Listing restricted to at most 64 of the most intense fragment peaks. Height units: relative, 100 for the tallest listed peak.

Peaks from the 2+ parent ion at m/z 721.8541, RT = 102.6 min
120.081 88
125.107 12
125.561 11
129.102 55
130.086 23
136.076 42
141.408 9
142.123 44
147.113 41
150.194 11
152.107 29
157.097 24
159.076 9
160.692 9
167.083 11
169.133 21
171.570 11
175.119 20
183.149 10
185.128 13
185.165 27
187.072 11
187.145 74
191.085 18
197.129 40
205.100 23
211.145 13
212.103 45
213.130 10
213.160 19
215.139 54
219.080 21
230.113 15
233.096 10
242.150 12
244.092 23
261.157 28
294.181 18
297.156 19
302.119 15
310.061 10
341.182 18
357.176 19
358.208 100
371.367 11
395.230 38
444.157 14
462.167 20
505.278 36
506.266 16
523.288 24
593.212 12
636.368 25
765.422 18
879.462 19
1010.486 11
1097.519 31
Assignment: LTMSMNELQTFK
Confidence: 99%
Chemical formula: C62H103N15O20S2; Calculated mass: 1441.6945 Da; Precursor mass error: -0.6 ppm; Explained intensity: 46%; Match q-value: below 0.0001; Neutral mass: 1441.694 Da; Order not shown by the fragments: L1-T2
Ion assignments: 120.081 is imm(F), 129.102 is y1-H2O, 130.086 is y1-NH3, 147.113 is y1, 187.145 is a2, 197.129 is b2-H2O, 215.139 is b2, 294.181 is y2, 357.176 is internal NEL, 395.230 is y3, 462.167 is internal SMNE, 505.278 is y4-H2O, 506.266 is y4-NH3, 523.288 is y4, 636.368 is y5, 765.422 is y6, 879.462 is y7, 1010.486 is y8, 1097.519 is y9

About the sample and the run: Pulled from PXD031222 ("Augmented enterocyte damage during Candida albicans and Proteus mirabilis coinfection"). Organisms in this study: Candida albicans and Proteus mirabilis HI4320. Conditions of this sample: strain: HI4320; medium: KBM cell culture medium; treatment: none (unconditioned medium); time: 5 h. The digestion used trypsin. Acquisition was done on Q Exactive HF.